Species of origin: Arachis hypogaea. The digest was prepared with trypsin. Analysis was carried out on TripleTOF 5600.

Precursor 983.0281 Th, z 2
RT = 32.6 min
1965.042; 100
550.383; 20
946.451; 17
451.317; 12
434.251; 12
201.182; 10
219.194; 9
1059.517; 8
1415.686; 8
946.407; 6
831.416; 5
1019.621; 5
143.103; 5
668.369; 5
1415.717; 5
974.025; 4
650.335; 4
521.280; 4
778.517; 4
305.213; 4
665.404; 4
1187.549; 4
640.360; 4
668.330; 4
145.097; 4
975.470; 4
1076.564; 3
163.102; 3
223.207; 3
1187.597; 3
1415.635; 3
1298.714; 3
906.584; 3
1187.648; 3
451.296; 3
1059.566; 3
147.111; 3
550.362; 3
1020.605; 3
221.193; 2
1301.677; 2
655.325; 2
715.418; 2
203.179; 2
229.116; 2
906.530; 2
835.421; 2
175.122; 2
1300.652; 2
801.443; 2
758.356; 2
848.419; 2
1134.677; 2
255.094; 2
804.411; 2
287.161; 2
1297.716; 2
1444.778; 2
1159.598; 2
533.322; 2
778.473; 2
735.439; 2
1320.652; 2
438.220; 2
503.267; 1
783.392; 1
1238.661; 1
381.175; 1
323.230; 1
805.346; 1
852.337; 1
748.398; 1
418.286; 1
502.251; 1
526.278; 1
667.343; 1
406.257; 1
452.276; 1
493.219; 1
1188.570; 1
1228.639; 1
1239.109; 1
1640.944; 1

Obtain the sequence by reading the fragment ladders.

The precursor at m/z 983.0281 with charge 2+ has a neutral mass of 1964.042 Da.

From the C-terminus, the y series, with water plus one proton (19.018) as its origin:
y1 451.317: +432.299 = K(+304.21)
y2 550.383: +99.066 = V
y3 665.404: +115.021 = D
y5 906.530: +241.126 = a mass that would fit L/I + Q
y6 1019.621: +113.091 = L/I
y8 1297.716: +278.095 = a mass that would fit D + Y, or F + M, or M + M(+15.99)
y9 1444.778: +147.062 = F
MH+ - last y ion: 520.27 = a mass that would fit D + T, or E + S, after taking off the terminal +304.21

b ladder, starting at 1.007 for a proton, read from the N-terminus:
b1 434.251: +433.244 = E with the terminal +304.21
b2 521.280: +87.029 = S
b4 831.416: +310.136 = a mass that would fit F + Y
b5 946.451: +115.035 = D
b6 1059.517: +113.066 = L/I
b8 1300.652: +241.135 = a mass that would fit L/I + Q
b9 1415.686: +115.034 = D
MH+ less water exceeds the last b ion by 531.35, corresponding to a mass that would fit K(+304.21) + V

Across the two ladders, b 831.416 to the complement of y 1297.716: 163.08 = Y

Result: [iTRAQ8plex]-ESFYDL[241.135]DVK[iTRAQ8plex], incomplete where a mass is shown. I and L are not distinguished.

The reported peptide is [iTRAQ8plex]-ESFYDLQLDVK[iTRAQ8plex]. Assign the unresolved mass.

241.135 = QL (calculated 241.143)
Total: 1964.072 Da calculated, 1964.042 Da from the precursor.

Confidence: 99%
Ions assigned: tag ion at 305.213 | a1 at 406.257 | b1 at 434.251 | y1 at 451.317 | b2-H2O at 503.267 | b2 at 521.280 | y2 at 550.383 | a3 at 640.360 | b3-H2O at 650.335 | y3 at 665.404 | b3 at 668.369 | y4 at 778.517 | b4 at 831.416 | y5 at 906.530 | b5 at 946.451 | prec-H2O++ at 974.025 | y6 at 1019.621 | b6 at 1059.517 | y7 at 1134.677 | b7 at 1187.597 | y8 at 1297.716 | b8 at 1300.652 | b8 isotope at 1301.677 | b9 at 1415.686 | y9 at 1444.778 | prec at 1965.042